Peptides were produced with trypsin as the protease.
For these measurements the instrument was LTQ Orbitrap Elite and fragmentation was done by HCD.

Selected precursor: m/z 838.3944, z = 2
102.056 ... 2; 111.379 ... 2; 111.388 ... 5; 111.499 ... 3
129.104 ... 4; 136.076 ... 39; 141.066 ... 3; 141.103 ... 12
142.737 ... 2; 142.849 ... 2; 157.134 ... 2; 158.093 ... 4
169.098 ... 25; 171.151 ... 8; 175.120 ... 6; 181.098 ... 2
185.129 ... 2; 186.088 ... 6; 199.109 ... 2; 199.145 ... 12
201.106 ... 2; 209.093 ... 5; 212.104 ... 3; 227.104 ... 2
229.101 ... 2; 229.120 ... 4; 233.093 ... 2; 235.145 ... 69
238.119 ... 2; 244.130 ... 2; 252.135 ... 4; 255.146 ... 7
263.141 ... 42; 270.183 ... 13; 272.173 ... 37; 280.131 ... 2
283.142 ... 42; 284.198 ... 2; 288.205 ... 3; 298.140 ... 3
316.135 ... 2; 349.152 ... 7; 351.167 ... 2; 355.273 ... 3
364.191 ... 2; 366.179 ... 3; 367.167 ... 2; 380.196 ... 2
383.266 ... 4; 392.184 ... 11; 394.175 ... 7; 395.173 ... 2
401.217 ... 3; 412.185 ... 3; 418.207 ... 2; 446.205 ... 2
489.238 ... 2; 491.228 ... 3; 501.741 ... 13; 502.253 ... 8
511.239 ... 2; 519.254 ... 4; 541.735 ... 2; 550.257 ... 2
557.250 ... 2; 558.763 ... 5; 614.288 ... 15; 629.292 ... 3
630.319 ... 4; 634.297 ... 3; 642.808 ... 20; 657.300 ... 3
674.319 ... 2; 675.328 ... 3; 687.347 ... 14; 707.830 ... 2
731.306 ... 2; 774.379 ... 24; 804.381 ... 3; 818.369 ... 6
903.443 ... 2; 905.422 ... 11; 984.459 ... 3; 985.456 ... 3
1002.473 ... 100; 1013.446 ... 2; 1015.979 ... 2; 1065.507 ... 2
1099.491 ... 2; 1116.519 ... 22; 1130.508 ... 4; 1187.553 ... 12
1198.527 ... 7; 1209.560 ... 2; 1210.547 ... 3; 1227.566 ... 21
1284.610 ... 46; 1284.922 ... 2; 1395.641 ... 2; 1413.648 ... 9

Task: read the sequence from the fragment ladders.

Neutral mass 1674.774 Da (precursor m/z 838.3944, 2+).

y series read C-terminus first; origin at water plus a proton (19.018):
y1 175.120: +156.102 = R
y2 272.173: +97.053 = P
y3 401.217: +129.044 = E
y5 630.319: +229.102 = a gap that could be Q + T
y6 687.347: +57.028 = G
y7 774.379: +87.032 = S
y8 905.422: +131.043 = M
y9 1002.473: +97.051 = P
y10 1116.519: +114.046 = N
y11 1187.553: +71.034 = A
y12 1284.610: +97.057 = P
y13 1413.648: +129.038 = E
Gap between the last y ion and the whole peptide (MH+): 262.13 = a gap that could be V + Y

The b series is read from the N-terminus and starts from a proton (1.007):
b2 263.141: +262.134 = a gap that could be V + Y
b3 392.184: +129.043 = E
b4 489.238: +97.054 = P
b6 674.319: +185.081 = a gap that could be A + N, or G + Q

Putting the steps together: (262.134 Da)EPANPMSG(229.102 Da)EPR. This is not a full sequence.

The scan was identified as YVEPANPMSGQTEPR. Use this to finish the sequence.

262.134 = YV (calculated 262.132)
229.102 = QT (calculated 229.106)
Peptide mass: 1674.767 Da (calculated).

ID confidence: confident, 99%
Identified fragments: 102.056 imm. E, 136.076 imm. Y, 141.103 internal PA-28, 158.093 y1-17, 169.098 internal PA, 175.120 y1, 186.088 internal AN, 199.109 internal EP-28, 201.106 internal PM-28, 209.093 internal EP-18, 212.104 internal NP, 227.104 internal EP, 229.101 internal PM, 229.120 internal VE, 235.145 a2, 255.146 y2-17, 263.141 b2, 272.173 y2, 280.131 internal EPA-18, 283.142 internal PAN, 298.140 internal EPA, 316.135 internal PMS, 364.191 a3, 380.196 internal PANP, 392.184 b3, 401.217 y3, 412.185 internal EPAN, 489.238 b4, 501.741 y9(2+), 511.239 internal PANPM, 558.763 y10(2+), 630.319 y5, 634.297 y12-17(2+), 642.808 y12(2+), 674.319 b6, 687.347 y6, 774.379 y7, 905.422 y8, 984.459 y9-18, 985.456 y9-18 13C, 1002.473 y9, 1099.491 y10-17, 1116.519 y10, 1187.553 y11, 1284.610 y12, 1395.641 y13-18, 1413.648 y13